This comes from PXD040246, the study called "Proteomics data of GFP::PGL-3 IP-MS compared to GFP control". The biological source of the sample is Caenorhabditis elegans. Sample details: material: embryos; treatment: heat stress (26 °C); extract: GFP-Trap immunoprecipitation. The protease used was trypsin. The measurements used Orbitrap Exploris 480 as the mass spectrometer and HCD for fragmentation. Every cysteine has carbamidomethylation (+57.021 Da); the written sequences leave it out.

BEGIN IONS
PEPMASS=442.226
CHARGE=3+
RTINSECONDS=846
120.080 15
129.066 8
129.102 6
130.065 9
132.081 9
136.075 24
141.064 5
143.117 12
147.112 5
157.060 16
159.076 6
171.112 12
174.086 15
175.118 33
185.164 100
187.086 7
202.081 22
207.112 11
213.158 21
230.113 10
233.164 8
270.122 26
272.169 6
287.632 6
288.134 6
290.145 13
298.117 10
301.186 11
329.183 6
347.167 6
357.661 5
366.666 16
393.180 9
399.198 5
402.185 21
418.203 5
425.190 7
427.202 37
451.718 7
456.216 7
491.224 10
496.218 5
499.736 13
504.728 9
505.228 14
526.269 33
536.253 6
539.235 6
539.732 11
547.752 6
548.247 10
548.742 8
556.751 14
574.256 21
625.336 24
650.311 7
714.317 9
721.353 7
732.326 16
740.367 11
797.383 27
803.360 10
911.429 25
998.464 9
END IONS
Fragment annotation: 185.164 [a2], 427.202 [y3], 526.269 [y4], 175.118 [y1], 797.383 [y7], 911.429 [y8], 625.336 [y5], 202.081 [int NS], 213.158 [b2], 174.086 [int NS-CO], 556.751 [y10^2], 290.145 [y2], 499.736 [y9^2], 740.367 [y6], 548.247 [y10-NH3^2], 491.224 [y9-NH3^2], 998.464 [y9], 456.216 [y8^2], 547.752 [y10-H2O^2], 399.198 [y7^2]
Candidate sequences:
- LVNSNGDVVHDR (99%)
Mods: none
Monoisotopic mass: 1323.6531 Da
Share of listed intensity explained: 50%
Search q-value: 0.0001
Protein: protein-disulfide reductase (C30H6.8, Q9XVR3)
Residues whose order the peaks leave open: L1-V2